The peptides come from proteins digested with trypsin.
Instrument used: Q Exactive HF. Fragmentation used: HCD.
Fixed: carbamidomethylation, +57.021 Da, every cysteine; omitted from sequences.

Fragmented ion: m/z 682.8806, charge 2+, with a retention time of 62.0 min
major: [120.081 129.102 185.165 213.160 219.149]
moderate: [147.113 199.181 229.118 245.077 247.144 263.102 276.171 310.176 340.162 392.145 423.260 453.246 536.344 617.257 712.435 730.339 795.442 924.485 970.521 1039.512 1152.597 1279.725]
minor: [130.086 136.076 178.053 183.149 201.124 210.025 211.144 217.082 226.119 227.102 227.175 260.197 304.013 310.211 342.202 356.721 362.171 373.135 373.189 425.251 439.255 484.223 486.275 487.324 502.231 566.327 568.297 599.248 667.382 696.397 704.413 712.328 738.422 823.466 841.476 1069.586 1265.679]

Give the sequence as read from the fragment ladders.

Charge 2+ and m/z 682.8806 put the neutral mass of the precursor at 1363.747 Da.

y series, read from the C-terminus, starting from water plus a proton (19.018):
y1 147.113: +128.095 = K
y2 310.176: +163.063 = Y
y3 423.260: +113.084 = L/I
y4 536.344: +113.084 = L/I
y5 667.382: +131.038 = M
y6 738.422: +71.040 = A
y7 795.442: +57.020 = G
y8 924.485: +129.043 = E
y9 1039.512: +115.027 = D
y10 1152.597: +113.085 = L/I
y11 1265.679: +113.082 = L/I
From the final y ion to the full peptide (MH+): 99.07 = V

With a calculated mass of 1363.742 Da, VLLDEGAMLLYK is the matched peptide. These steps cannot tell L from I.

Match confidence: very high
Peak identities:
- 147.113: y1+
- 310.176: y2+
- 423.260: y3+
- 536.344: y4+
- 667.382: y5+
- 738.422: y6+
- 795.442: y7+
- 924.485: y8+
- 1039.512: y9+
- 1152.597: y10+
- 1265.679: y11+
- 213.160: b2+
- 129.102: y1-H2O+
- 130.086: y1-NH3+
- 185.165: a2+
- 342.202: int(LLD)
- 373.135: int(DEGA)
- 373.189: int(GAML)
- 136.076: immonium Y